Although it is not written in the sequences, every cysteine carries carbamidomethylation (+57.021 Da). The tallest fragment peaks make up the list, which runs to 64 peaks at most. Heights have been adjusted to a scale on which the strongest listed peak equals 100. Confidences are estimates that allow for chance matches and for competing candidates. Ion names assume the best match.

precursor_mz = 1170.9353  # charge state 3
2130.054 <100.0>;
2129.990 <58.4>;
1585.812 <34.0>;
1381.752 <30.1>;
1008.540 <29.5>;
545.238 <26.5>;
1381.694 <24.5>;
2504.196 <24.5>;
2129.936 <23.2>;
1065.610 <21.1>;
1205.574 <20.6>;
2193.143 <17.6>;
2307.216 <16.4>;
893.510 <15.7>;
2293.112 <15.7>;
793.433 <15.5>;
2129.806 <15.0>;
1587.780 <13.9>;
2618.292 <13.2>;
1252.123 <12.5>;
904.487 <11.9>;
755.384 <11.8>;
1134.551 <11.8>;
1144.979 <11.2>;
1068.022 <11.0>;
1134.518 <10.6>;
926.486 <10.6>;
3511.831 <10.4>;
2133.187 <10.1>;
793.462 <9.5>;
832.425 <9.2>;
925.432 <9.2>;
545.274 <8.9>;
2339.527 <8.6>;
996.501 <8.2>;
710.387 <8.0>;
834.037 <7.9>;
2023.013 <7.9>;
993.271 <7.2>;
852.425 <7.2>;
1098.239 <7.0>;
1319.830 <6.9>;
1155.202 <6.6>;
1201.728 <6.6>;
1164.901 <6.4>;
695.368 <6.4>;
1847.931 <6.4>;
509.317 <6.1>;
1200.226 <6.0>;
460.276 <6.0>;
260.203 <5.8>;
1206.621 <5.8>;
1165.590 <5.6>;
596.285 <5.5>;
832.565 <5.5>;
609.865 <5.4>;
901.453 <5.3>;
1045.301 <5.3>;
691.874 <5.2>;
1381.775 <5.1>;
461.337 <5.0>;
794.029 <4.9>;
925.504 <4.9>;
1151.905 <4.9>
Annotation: y4 460.276; y8 904.487; y10 +DD 1134.518; y11 +A 1205.574; y15 1585.812; y17 +FD 1847.931; y21 2130.054; y22 +Y 2293.112; y24++ +PL 1252.123; y25 +D 2618.292; b6 509.317; b8 +GE 695.368; b10 +VV 893.510; b11 +D 1008.540; b14 +PLY 1381.752; b21 2023.013; b23 +LG 2193.143; p-H2O+++ 1164.901; int PGGAFD 545.238
Peptide call: IAGGPLGEVVDPLYPGGAFDPLGLADDPEAFAELK [probable]
Mods: none | Error: +6.7 ppm | Organism: Oryza sativa | Precursor neutral mass: 3509.784 Da | Residues whose order the peaks leave open: I1-L6, G7-E8, P12-L13, P15-A18, F19-D20, L22-G23, P28-F31, A32-K35

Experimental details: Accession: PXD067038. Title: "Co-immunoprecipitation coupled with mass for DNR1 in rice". Sample source (organism): Oryza sativa. Conditions of this sample: strain: Zhonghua 11; genotype: pAct::DNR1-Flag transgenic; treatment: anti-Flag co-immunoprecipitation of DNR1-Flag; extract: anti-Flag immunoprecipitate, gel band. Digestion of the proteins employed trypsin. Setup: autoflex, CID.